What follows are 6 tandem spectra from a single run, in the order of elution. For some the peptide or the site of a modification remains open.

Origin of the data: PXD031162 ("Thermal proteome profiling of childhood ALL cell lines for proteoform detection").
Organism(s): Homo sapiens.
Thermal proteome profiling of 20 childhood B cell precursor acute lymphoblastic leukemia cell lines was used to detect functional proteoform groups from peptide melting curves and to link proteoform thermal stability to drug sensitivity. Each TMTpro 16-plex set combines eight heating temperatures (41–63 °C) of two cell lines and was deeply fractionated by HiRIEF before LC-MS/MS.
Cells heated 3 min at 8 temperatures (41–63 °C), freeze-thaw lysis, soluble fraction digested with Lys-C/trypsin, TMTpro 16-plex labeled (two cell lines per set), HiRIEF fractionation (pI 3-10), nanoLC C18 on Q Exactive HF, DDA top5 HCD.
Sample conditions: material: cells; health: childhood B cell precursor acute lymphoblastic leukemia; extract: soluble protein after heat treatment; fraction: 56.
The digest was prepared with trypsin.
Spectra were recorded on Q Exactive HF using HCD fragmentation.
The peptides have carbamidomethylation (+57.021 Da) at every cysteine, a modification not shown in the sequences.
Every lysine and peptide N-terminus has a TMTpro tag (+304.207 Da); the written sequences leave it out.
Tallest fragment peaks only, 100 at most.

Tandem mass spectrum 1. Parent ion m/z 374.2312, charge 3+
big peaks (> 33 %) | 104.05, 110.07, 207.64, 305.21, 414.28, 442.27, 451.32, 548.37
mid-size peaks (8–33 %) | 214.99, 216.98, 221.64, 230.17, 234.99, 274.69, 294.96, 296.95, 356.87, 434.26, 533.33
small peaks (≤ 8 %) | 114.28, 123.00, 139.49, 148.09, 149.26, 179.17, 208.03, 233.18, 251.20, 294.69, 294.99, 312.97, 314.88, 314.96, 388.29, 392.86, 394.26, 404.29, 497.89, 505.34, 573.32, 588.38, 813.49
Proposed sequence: unknown

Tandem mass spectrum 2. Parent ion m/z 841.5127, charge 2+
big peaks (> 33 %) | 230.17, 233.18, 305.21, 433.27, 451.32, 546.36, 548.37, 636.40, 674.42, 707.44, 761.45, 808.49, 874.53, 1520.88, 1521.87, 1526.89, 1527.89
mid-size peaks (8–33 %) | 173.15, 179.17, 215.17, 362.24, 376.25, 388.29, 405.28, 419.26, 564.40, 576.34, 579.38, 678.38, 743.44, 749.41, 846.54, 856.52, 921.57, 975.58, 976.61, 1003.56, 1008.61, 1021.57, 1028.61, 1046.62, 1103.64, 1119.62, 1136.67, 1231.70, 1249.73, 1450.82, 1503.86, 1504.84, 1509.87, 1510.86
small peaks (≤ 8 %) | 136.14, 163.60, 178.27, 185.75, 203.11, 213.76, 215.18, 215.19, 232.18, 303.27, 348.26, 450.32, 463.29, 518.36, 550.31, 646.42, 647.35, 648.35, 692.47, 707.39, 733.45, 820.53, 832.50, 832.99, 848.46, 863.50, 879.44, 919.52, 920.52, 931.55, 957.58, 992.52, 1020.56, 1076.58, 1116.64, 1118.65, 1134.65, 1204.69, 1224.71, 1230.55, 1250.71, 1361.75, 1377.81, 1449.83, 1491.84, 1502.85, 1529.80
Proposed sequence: GALQSITAGQK, 99%
Peak assignments: intact tag (305.21) | b1 (362.24) | a2 (405.28) | b2 (433.27) | y1 (451.32) | a3 (518.36) | b3 (546.36) | y2 (579.38) | y3 (636.40) | a4 (646.42) | b4 (674.42) | y4 (707.44) | a5 (733.45) | b5-H2O (743.44) | b5 (761.45) | y5 (808.49) | precursor-H2O++ (832.50) | precursor-NH3++ (832.99) | a6 (846.54) | b6-H2O (856.52) | b6 (874.53) | y6 (921.57) | b7-H2O (957.58) | b7 (975.58) | y7 (1008.61) | b8-H2O (1028.61) | b8 (1046.62) | b9 (1103.64) | y8-H2O (1118.65) | y8 (1136.67) | b10 (1231.70)

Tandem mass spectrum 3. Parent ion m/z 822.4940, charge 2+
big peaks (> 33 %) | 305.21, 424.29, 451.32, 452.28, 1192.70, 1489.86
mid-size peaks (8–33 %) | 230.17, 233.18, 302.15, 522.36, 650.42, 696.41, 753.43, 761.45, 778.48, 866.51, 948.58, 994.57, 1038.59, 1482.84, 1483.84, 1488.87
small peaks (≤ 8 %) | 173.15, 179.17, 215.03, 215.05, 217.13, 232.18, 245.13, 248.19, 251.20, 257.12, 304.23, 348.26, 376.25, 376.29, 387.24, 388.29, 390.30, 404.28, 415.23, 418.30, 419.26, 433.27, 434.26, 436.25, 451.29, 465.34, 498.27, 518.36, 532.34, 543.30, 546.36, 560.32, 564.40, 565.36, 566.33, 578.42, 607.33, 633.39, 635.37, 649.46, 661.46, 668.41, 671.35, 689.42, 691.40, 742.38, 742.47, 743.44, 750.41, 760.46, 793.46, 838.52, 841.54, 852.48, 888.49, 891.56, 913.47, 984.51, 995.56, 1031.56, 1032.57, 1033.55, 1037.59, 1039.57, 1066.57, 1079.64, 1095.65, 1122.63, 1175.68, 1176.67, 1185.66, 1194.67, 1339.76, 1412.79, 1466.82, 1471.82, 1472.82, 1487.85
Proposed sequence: FPFGIQQAK, 99%
Peak assignments: internal PF-CO (217.13) | internal PF (245.13) | internal QQ (257.12) | internal PFG (302.15) | intact tag (305.21) | internal PFGI (415.23) | a1 (424.29) | y1 (451.32) | b1 (452.28) | y2 (522.36) | internal PFGIQ (543.30) | y3-NH3 (633.39) | y3 (650.42) | a3 (668.41) | internal PFGIQQ (671.35) | b3 (696.41) | b4 (753.43) | y4-H2O (760.46) | y4-NH3 (761.45) | y4 (778.48) | a5 (838.52) | b5 (866.51) | y5 (891.56) | y6 (948.58) | b6 (994.57) | y7 (1095.65) | b7 (1122.63) | y8-NH3 (1175.68) | y8 (1192.70)

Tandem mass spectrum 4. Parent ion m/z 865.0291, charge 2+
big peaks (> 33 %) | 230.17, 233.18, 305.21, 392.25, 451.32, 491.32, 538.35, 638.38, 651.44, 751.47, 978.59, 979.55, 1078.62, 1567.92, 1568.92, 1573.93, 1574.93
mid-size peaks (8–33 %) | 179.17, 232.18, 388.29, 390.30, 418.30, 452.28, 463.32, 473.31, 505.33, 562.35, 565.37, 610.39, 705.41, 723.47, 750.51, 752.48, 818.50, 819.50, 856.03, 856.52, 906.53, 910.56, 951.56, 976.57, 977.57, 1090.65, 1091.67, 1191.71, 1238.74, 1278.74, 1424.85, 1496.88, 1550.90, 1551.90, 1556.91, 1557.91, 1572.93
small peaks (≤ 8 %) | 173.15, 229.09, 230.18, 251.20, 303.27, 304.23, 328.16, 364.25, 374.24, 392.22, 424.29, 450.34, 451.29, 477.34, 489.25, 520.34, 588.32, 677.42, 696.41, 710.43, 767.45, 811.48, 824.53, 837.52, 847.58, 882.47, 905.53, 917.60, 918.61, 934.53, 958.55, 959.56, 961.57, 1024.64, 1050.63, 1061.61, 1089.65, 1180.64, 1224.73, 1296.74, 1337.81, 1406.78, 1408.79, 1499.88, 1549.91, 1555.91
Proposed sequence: SVFINNVLSK, 99%
Peak assignments: internal NN (229.09) | intact tag (305.21) | internal NNV (328.16) | a1 (364.25) | b1 (392.25) | y1 (451.32) | a2 (463.32) | b2-H2O (473.31) | internal FINN (489.25) | b2 (491.32) | y2-H2O (520.34) | y2 (538.35) | a3 (610.39) | b3 (638.38) | y3 (651.44) | a4 (723.47) | y4 (750.51) | b4 (751.47) | precursor-H2O++ (856.03) | precursor-NH3++ (856.52) | a6 (951.56) | y6-NH3 (961.57) | y6 (978.59) | b6 (979.55) | a7 (1050.63) | b7 (1078.62) | y7 (1091.67) | b8 (1191.71) | y8 (1238.74) | b9 (1278.74) | y9 (1337.81)

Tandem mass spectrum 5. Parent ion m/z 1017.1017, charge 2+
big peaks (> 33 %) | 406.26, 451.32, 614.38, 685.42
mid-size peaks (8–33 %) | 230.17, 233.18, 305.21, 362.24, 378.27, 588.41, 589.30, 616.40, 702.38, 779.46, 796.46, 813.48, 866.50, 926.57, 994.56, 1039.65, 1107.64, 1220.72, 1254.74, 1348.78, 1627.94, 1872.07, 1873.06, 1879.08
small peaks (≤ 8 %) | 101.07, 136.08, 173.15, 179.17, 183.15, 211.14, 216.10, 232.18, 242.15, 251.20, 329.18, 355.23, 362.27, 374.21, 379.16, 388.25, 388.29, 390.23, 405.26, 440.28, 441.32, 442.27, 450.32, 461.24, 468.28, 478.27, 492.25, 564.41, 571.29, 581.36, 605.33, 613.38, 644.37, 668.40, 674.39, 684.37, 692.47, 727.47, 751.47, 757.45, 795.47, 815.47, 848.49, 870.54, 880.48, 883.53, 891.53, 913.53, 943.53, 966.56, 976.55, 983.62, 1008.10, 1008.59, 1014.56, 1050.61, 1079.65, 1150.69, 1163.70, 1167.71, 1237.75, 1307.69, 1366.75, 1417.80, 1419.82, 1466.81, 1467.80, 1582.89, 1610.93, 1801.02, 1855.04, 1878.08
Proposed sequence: TPLYSQLLQAYK, 99%
Peak assignments: imm. Q (101.07) | imm. Y (136.08) | internal PL-CO (183.15) | internal PL (211.14) | internal SQ (216.10) | internal QL (242.15) | intact tag (305.21) | internal SQL (329.18) | internal QLL (355.23) | internal PLY (374.21) | a1 (378.27) | internal YSQ (379.16) | b1 (406.26) | internal SQLL (442.27) | y1 (451.32) | internal PLYS (461.24) | internal LYSQ (492.25) | a3 (588.41) | internal PLYSQ (589.30) | y2 (614.38) | b3 (616.40) | y3-NH3 (668.40) | y3 (685.42) | internal PLYSQL (702.38) | a4 (751.47) | b4 (779.46) | y4-H2O (795.47) | y4-NH3 (796.46) | y4 (813.48) | b5-H2O (848.49) | b5 (866.50) | y5 (926.57) | a6 (966.56) | b6-H2O (976.55) | b6 (994.56) | precursor-H2O++ (1008.10) | precursor-NH3++ (1008.59) | y6 (1039.65) | a7 (1079.65) | b7 (1107.64) | y7-NH3 (1150.69) | y7 (1167.71) | b8 (1220.72) | y8 (1254.74) | b9 (1348.78) | y9 (1417.80) | b10 (1419.82) | b11 (1582.89) | y11 (1627.94)

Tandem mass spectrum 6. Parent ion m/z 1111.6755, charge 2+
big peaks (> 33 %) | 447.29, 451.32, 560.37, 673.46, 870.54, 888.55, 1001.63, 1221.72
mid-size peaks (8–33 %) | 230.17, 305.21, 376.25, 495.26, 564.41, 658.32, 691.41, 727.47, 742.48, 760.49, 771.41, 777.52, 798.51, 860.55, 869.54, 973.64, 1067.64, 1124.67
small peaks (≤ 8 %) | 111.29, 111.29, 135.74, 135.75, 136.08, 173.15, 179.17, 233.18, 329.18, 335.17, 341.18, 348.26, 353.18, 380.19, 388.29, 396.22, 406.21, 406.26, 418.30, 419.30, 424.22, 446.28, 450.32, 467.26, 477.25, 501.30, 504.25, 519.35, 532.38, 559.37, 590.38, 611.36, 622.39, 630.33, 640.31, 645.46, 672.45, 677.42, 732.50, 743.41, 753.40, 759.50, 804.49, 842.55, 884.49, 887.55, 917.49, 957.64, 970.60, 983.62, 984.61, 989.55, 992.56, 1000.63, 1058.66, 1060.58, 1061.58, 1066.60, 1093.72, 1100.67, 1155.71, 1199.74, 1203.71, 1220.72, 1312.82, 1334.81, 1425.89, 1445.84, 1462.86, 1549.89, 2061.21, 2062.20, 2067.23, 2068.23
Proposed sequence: AALLSQIPGPTAAYIK, 99%
Peak assignments: imm. Y (136.08) | intact tag (305.21) | internal LSQ (329.18) | internal PTAA (341.18) | a1 (348.26) | internal PGPT (353.18) | b1 (376.25) | internal QIPG (396.22) | a2 (419.30) | internal PGPTA (424.22) | b2 (447.29) | y1 (451.32) | internal PGPTAA (495.26) | internal PTAAY (504.25) | a3 (532.38) | b3 (560.37) | y2 (564.41) | y9++ (611.36) | a4 (645.46) | b4 (673.46) | y3 (727.47) | a5 (732.50) | b5-H2O (742.48) | b5 (760.49) | y4 (798.51) | a6 (860.55) | y5 (869.54) | b6-H2O (870.54) | b6 (888.55) | y6 (970.60) | a7 (973.64) | b7-H2O (983.62) | b7-NH3 (984.61) | b7 (1001.63) | y7 (1067.64) | y8 (1124.67) | b9 (1155.71) | y9-H2O (1203.71) | y9 (1221.72) | y10 (1334.81) | y11-NH3 (1445.84) | y11 (1462.86) | y12 (1549.89)